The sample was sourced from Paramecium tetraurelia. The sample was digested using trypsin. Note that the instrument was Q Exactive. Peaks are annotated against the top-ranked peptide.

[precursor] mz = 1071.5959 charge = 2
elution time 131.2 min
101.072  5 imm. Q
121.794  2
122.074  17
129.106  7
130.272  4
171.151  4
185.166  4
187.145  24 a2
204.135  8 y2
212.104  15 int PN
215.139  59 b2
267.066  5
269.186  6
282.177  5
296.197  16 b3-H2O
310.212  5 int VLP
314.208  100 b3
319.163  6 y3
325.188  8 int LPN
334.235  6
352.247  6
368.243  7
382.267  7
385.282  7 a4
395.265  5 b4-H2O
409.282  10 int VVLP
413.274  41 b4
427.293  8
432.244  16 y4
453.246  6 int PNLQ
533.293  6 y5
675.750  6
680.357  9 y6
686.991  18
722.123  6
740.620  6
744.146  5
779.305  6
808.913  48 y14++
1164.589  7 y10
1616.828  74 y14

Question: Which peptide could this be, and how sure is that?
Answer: TLVVLPNLQQNIEFTLDGK, 99%